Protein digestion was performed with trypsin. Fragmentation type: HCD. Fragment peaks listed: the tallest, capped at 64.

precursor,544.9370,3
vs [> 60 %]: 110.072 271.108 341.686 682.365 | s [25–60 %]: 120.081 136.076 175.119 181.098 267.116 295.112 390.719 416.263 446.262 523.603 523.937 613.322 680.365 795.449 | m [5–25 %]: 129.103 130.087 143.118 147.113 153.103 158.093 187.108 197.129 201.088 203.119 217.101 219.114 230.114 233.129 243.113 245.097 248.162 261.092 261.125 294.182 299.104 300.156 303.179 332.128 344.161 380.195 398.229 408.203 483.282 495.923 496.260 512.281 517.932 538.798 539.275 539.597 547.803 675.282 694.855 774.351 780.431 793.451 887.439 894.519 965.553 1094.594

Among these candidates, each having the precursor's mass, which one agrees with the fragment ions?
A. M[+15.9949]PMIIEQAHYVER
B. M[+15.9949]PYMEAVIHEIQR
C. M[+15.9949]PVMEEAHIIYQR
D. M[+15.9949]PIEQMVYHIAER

B fits best. Matching the b and y ions to the spectrum gives 3 for A, 15 for B, 5 for C and 3 for D.

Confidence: firm
Ion assignments:
110.07 → imm H
136.08 → imm Y
158.09 → y1-NH3
175.12 → y1
181.10 → b2-CH4SO
201.09 → internal EA
217.10 → a2
233.13 → internal PY-CO
245.10 → b2
261.09 → internal ME
261.13 → internal PY
267.12 → internal YM-CO
295.11 → internal YM
300.16 → internal EAV
303.18 → y2
332.13 → internal MEA
341.69 → y5^2
344.16 → b3-CH4SO
380.20 → internal IHE
398.23 → y6^2
416.26 → y3
483.28 → y8^2
495.92 → y12^3
496.26 → y12^3 13C
523.60 → p-CH4SO^3
523.94 → p-CH4SO^3 13C
538.80 → y9-H2O^2
547.80 → y9^2
613.32 → y10^2
675.28 → b6-CH4SO
682.37 → y5
694.86 → y11^2
774.35 → b7-CH4SO
795.45 → y6
887.44 → b8-CH4SO
894.52 → y7
965.55 → y8
1094.59 → y9